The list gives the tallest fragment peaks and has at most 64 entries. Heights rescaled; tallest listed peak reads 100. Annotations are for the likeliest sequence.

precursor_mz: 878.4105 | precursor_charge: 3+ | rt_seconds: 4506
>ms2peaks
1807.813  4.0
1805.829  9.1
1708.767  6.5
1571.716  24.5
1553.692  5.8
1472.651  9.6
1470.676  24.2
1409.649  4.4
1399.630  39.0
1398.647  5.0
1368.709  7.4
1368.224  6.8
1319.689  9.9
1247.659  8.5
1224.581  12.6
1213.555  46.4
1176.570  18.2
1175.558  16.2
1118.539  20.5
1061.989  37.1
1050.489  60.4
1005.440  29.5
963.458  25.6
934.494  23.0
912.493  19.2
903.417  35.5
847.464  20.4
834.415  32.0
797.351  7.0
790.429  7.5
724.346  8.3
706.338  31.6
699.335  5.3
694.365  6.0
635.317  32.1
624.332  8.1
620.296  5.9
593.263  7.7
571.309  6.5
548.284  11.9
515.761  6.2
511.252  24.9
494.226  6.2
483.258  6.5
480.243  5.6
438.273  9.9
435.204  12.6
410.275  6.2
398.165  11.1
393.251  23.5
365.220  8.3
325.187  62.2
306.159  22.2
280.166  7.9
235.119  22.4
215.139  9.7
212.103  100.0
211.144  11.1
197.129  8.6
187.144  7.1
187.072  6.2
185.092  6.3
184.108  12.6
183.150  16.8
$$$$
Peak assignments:
- 212.103: internal-PN
- 325.187: internal-PNL
- 1050.489: y9
- 1213.555: y10
- 1399.630: y11
- 1061.989: y18²⁺
- 903.417: y15²⁺
- 635.317: y5
- 834.415: y7
- 1005.440: y17²⁺
- 963.458: y8
- 511.252: b5
- 1571.716: y13
- 1470.676: y12
- 235.119: internal-PH
- 306.159: y2
- 1118.539: y19²⁺
- 1175.558: y20²⁺
- 184.108: internal-PN-CO
- 435.204: y3
- 548.284: y4
- 398.165: b4
- 438.273: internal-PNLI
- 1805.829: y15
- 624.332: b6
- 483.258: a5
- 1708.767: y14
- 494.226: b5-NH3
- 187.072: b2
- 1553.692: y13-H2O
Sequences that fit:
1. DAPNLICTPHTAWYSEQASLEMR [99%]
Elemental formula: C114H173N31O37S2
Calculated mass: 2632.2050 Da
Precursor mass error: +1.8 ppm
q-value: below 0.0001
Protein: C-terminal-binding protein 2 (Ctbp2, P56546)
Precursor neutral mass: 2632.210 Da

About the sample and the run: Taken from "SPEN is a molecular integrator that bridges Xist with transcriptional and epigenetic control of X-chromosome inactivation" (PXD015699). The origin of the sample is Mus musculus. Conditions of this sample: material: nuclear extract; extract: GFP-trap immunoprecipitate. The protein sample was treated with trypsin for digestion. MS2 spectra: HCD, acquired on Q Exactive HF-X.